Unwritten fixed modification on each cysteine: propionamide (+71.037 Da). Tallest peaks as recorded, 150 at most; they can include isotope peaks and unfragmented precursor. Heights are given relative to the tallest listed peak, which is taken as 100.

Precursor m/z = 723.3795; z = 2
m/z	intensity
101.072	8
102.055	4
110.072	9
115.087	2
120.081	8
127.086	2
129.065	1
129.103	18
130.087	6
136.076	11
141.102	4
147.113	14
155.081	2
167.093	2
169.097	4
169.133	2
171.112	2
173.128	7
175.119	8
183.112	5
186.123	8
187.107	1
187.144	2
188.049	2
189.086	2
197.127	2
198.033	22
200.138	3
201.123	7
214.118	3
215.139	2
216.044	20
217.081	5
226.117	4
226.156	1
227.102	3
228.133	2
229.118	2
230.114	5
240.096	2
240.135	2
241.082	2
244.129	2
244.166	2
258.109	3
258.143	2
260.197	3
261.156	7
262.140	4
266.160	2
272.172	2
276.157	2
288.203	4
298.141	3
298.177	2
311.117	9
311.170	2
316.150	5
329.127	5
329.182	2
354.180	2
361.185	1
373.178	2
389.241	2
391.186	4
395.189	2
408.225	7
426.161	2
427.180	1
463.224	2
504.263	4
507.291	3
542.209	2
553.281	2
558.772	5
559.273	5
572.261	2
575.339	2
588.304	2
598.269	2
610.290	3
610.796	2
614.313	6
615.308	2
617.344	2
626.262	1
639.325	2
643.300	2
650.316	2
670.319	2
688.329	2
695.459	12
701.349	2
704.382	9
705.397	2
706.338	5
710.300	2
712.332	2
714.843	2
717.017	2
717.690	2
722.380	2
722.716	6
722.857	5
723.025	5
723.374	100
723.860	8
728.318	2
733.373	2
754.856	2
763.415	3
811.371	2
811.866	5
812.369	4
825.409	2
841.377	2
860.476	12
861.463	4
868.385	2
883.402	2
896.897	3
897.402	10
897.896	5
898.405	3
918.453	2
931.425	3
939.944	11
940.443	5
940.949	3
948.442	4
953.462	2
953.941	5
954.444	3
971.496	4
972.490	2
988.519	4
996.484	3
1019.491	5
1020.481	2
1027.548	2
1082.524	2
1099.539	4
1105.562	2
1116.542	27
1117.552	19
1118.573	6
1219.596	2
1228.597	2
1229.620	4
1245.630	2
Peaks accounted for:
ion	m/z
y1	147.113
y2	262.140
y3	391.186
y4	504.263
y5	617.344
y6	704.382
y8	860.476
y9	988.519
y11	1245.630
b2	201.123
b3	329.182
b6	643.300
y1-H2O	129.103
y1-NH3	130.087
y2-H2O	244.129
y9-NH3	971.496
y11-NH3	1228.597
y11-H2O(2+)	614.313
b2-H2O	183.112
b3-H2O	311.170
a2	173.128
a6	615.308
p(2+)	723.374
immonium Q	101.072
immonium E	102.055
Candidates, best first:
1. VTQEQGVSLLEDK, confident, 99%
Chemical formula: C61H104N16O24
Calculated monoisotopic mass: 1444.7409 Da
Explained intensity: 32%
Backbone bonds with an ion: 11 of 12
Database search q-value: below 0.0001
Protein's organism: Homo sapiens
Neutral mass: 1444.744 Da

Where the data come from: Sample: Homo sapiens. Digestion was done with trypsin. Measured on Q Exactive HF (HCD).